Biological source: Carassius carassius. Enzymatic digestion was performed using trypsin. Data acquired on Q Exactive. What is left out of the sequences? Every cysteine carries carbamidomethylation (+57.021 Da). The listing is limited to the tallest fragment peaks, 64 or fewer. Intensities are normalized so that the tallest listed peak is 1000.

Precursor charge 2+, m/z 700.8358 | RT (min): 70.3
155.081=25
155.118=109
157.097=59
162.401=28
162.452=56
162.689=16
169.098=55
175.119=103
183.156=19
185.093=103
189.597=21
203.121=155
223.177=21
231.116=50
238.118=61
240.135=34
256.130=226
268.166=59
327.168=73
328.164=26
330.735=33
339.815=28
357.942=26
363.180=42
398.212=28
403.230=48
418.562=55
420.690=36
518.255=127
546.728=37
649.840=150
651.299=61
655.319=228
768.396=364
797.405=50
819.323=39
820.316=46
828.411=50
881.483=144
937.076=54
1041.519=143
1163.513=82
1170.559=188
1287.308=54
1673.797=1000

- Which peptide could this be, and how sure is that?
  IMDCIIHDIDR
Confidence: 99%
Other possibilities: none

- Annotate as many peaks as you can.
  {"175.119": "y1", "328.164": "y5 2+", "403.230": "y3", "518.255": "y4", "655.319": "y5", "768.396": "y6", "881.483": "y7", "1041.519": "y8"}

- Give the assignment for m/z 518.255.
  The peak at m/z 518.255 is assigned to y4, which represents the last 4 residues (DIDR), charge 1+.